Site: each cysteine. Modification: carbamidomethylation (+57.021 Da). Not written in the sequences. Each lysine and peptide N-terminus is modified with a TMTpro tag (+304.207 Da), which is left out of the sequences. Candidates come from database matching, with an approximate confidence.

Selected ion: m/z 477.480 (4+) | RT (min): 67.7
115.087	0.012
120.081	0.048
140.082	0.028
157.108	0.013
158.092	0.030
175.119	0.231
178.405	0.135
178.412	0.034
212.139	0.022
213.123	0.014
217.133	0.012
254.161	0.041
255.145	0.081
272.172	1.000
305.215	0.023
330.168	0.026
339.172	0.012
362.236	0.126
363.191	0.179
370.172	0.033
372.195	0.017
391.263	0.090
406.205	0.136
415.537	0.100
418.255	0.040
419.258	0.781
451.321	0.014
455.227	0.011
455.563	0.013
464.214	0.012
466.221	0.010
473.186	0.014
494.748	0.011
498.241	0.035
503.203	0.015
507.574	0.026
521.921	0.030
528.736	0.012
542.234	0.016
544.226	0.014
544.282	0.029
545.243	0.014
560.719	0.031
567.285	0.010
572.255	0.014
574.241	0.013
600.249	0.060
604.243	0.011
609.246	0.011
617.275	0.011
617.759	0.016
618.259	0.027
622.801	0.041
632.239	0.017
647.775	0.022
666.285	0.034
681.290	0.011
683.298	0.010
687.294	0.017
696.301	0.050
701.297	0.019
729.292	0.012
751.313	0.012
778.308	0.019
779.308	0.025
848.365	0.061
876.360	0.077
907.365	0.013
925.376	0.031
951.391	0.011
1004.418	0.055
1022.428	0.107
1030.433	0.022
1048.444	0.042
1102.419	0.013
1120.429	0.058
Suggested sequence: GGPPFAFVEFEDPR with a calcium ion in place of two protons (+37.947 Da); the site is not settled
Confidence: 90%
Protein match: Serine/arginine-rich splicing factor 1 (SRSF1, Q07955) | Position in protein: 52-65 | Organism: Homo sapiens | Precursor neutral mass: 1905.891 Da
Assignments: y(1) at 175.119 | y(2) at 272.172 | y(9)^2+ at 574.241 | y(10)^2+ at 647.775 | y(11)^2+ at 696.301 | b(1) at 362.236 | b(2) at 419.258 | y(1)-H2O at 157.108 | y(1)-NH3 at 158.092 | y(2)-H2O at 254.161 | y(2)-NH3 at 255.145 | y(3)-NH3 at 370.172 | y(11)-H2O^2+ at 687.294 | a(2) at 391.263 | PFAFVE[+37.9469] internal at 729.292 | imm(F) at 120.081 | intact tag at 305.215

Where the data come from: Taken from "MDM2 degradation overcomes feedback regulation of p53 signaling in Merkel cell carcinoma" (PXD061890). Material from Homo sapiens was analysed. Cells lysed in 8 M urea/EPPS, reduced (TCEP), alkylated (iodoacetamide), methanol-chloroform precipitated, trypsin digested, TMT labelled and fractionated; analysed on Orbitrap Fusion Lumos. Digestion of the proteins employed trypsin. MS instrument: Orbitrap Fusion Lumos | fragmentation: HCD.